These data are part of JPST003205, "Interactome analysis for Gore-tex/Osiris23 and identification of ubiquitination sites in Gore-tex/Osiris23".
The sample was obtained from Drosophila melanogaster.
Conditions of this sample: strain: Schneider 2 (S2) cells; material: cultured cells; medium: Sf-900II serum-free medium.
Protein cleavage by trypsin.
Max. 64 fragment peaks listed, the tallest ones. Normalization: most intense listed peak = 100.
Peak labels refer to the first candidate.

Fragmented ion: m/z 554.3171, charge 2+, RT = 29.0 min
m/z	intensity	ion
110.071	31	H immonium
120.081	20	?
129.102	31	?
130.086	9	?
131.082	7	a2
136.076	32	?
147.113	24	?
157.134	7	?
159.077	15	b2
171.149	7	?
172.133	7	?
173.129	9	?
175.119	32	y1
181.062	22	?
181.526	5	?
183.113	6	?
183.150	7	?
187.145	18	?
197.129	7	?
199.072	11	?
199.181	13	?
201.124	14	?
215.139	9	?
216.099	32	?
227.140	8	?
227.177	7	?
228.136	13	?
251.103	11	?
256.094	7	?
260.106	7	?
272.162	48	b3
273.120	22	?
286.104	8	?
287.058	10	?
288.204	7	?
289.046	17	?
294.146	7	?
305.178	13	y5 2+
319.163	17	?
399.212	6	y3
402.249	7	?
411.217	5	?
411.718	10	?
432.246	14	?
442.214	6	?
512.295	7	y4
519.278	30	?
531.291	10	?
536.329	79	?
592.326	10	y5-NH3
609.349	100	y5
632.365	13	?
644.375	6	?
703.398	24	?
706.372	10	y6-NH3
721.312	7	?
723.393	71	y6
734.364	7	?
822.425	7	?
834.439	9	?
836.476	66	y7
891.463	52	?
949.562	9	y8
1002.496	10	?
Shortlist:
#1 SAILNPLSHR 99%
Monoisotopic mass: 1106.6196 Da | Share of listed intensity explained: 37% | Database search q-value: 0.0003 | Protein: Probable arginine--tRNA ligase, cytoplasmic (ArgRS, Q9VXN4) | Position in protein: 432-441